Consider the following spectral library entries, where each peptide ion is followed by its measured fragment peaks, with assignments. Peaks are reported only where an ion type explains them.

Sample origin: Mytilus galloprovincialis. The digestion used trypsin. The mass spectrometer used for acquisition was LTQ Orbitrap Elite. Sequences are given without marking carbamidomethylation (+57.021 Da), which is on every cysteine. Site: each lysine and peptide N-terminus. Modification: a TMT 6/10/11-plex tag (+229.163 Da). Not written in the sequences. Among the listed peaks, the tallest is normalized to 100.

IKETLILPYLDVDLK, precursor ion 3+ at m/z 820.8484
136.076(9.0) [imm(Y)]
183.149(2.8) [int LP-CO]
211.144(3.0) [int LP]
230.170(39.5) [cleaved tag]
233.128(33.7) [int PY-CO]
261.123(23.0) [int PY]
315.259(8.0) [a1]
343.253(5.4) [b1]
374.206(4.1) [int LPY]
376.275(35.0) [y1]
392.181(4.9) [int YLD]
415.280(9.9) [b3++]
489.233(18.5) [int PYLD]
489.359(50.0) [y2]
604.385(33.5) [y3]
635.430(3.9) [b7++]
700.509(4.7) [b2]
701.441(3.5) [int KETL]
703.454(22.5) [y4]
818.482(36.2) [y5]
829.558(9.5) [b3]
902.601(10.5) [a4]
912.587(4.0) [b4-H2O]
930.603(65.0) [b4]
931.558(20.2) [y6]
1015.690(49.6) [a5]
1043.683(100.0) [b5]
1094.627(18.1) [y7]
1156.767(64.7) [b6]
1191.681(24.5) [y8]
Assignment confidence: 0.99

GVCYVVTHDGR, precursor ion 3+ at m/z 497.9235
110.071(30.7) [imm(H)]
133.043(18.4) [imm(C(cam))]
136.075(72.8) [imm(Y)]
158.092(4.2) [y1-NH3]
175.119(11.4) [y1]
215.114(5.2) [y2-NH3]
230.170(51.8) [cleaved tag]
232.140(45.3) [y2]
239.114(14.5) [int TH]
242.616(7.4) [y4++]
253.093(11.2) [int HD]
287.191(10.3) [b1]
330.141(3.9) [y3-NH3]
347.167(16.1) [y3]
354.140(6.2) [int THD]
358.265(18.3) [a2]
386.260(49.7) [b2]
467.198(5.6) [y4-NH3]
484.226(12.0) [y4]
518.295(26.6) [a3]
546.290(100.0) [b3]
568.246(4.3) [y5-NH3]
585.274(32.1) [y5]
681.359(36.7) [a4]
684.342(27.4) [y6]
709.354(45.6) [b4]
780.426(8.4) [a5]
783.409(5.0) [y7]
808.423(8.1) [b5]
Assignment confidence: 0.99

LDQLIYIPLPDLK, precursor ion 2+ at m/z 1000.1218
136.077(14.9) [imm(Y)]
230.172(97.3) [cleaved tag]
343.255(17.5) [b1]
357.179(16.0) [int DQL]
376.277(25.2) [y1]
458.283(60.2) [b2]
489.362(27.5) [y2]
558.347(14.7) [a3]
586.345(57.3) [b3]
671.430(13.8) [a4]
699.427(100.0) [b4]
701.444(67.1) [y4]
812.510(54.6) [b5]
911.578(58.0) [y6]
975.570(36.4) [b6]
Assignment confidence: 0.99

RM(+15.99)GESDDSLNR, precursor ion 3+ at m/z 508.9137
102.055(18.0) [imm(E)]
112.087(22.1) [imm(R-NH3)]
158.093(24.9) [y1-NH3]
175.119(100.0) [y1]
193.639(9.9) [b1++]
230.170(54.5) [cleaved tag]
272.135(28.9) [y2-NH3]
289.162(16.5) [y2]
358.277(94.3) [a1]
402.245(20.4) [y3]
489.278(80.4) [y4]
518.732(7.6) [b7++]
573.300(8.6) [b3-NH3]
604.305(58.9) [y5]
719.333(37.0) [y6]
806.364(34.5) [y7]
857.434(32.2) [b6-CH4SO]
972.454(99.4) [b7-CH4SO]
992.431(29.8) [y9]
1075.460(9.0) [y10-CH4SO]
Assignment confidence: 0.99

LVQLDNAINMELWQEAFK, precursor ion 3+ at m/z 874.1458
159.092(15.4) [imm(W)]
230.170(100.0) [cleaved tag]
315.260(30.2) [a1]
343.255(46.2) [b1]
376.277(31.2) [y1]
442.323(14.4) [b2]
523.344(27.1) [y2]
570.382(19.1) [b3]
594.383(15.7) [y3]
683.467(12.9) [b4]
723.421(15.9) [y4]
798.495(30.1) [b5]
834.452(7.0) [y5-NH3]
912.540(24.1) [b6]
983.569(41.6) [b7]
Assignment confidence: 0.99